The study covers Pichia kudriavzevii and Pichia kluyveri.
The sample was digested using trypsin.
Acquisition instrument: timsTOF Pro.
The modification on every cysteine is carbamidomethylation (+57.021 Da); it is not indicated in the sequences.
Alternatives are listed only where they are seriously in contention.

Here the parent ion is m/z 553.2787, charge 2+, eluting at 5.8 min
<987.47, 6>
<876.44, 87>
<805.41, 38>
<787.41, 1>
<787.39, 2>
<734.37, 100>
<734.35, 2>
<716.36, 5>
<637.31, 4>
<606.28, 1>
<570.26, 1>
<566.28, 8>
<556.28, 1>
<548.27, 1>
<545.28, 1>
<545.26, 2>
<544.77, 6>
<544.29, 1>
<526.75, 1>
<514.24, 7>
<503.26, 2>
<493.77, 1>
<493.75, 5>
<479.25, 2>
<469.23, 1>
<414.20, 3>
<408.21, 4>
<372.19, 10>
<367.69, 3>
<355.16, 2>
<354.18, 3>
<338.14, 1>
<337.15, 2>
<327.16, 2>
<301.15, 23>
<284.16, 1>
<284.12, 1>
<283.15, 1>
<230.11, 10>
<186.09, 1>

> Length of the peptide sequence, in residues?
It contains 12 residues.

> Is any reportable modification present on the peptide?
No, none to report.

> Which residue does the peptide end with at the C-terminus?
Lysine (K)

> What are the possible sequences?
TQAAPASASSSK 99%

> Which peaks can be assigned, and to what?
408.21 (y_4), 479.25 (y_5), 566.28 (y_6), 637.31 (y_7), 734.37 (y_8), 367.69 (y_8^2), 805.41 (y_9), 876.44 (y_10), 230.11 (b_2), 301.15 (b_3), 372.19 (b_4), 548.27 (y_6-H2O), 716.36 (y_8-H2O), 787.39 (y_9-H2O), 987.47 (y_11-NH3), 493.75 (y_11-H2O^2), 284.12 (b_3-NH3), 354.18 (b_4-H2O), 355.16 (b_4-NH3), 544.77 (p-NH3^2)

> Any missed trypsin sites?
Zero missed sites.

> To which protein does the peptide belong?
Mdg1 protein (DAPK24_052470, A0AAV5RDG2, Pichia kluyveri), residues 246 to 257.

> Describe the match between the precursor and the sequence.
The deviation from the calculated m/z of 553.2778 is +1.6 ppm.